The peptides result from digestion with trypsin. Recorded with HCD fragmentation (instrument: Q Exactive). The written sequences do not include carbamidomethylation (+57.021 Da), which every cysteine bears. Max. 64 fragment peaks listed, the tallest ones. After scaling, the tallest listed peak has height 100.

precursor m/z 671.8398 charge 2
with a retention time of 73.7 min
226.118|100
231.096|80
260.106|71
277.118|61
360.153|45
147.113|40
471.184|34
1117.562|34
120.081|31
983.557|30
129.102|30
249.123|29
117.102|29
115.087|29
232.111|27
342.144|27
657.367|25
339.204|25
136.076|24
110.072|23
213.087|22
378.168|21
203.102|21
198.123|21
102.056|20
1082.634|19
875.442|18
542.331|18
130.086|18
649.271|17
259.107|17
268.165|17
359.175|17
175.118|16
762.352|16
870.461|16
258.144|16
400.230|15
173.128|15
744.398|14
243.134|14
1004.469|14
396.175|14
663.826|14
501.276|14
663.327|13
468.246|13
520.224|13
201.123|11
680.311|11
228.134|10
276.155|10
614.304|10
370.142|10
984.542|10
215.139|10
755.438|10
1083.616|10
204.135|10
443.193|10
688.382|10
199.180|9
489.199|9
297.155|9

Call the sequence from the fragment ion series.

Charge 2+ and m/z 671.8398 put the neutral mass of the precursor at 1341.665 Da.

Reading from the C-terminal end, the y series starts at water plus a proton (19.018):
y1 147.113: +128.095 = K
y2 276.155: +129.042 = E
y4 520.224: +244.069 = possibly D + E, or M(+15.99) + P
y5 649.271: +129.047 = E
y6 762.352: +113.081 = L/I
y7 875.442: +113.090 = L/I
y8 1004.469: +129.027 = E
y9 1117.562: +113.093 = L/I
Delta (MH+ - last y): 225.11 = possibly P + Q

With a proton (1.007) as the starting point, the b ladder from the N-terminus reads:
b2 226.118: +225.111 = possibly P + Q
b3 339.204: +113.086 = L/I
b4 468.246: +129.042 = E

Putting the steps together: [225.111 Da]LELLE[244.069 Da]EK. This is not a full sequence. L is written for L/I.

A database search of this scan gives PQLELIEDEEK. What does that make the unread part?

PQ accounts for the 225.111 gap (calc. 225.111).
DE accounts for the 244.069 gap (calc. 244.070).
Calculated mass 1341.666 Da; observed 1341.665 Da.

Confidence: 0.99
Fragment assignments:
102.056  imm(E)
129.102  y1-18
130.086  y1-17
147.113  y1
198.123  a2
226.118  b2
258.144  y2-18
276.155  y2
339.204  b3
468.246  b4
520.224  y4
614.304  y10-18^2
649.271  y5
663.327  prec-17^2
663.826  prec-17^2 13C
762.352  y6
875.442  y7
1004.469  y8
1117.562  y9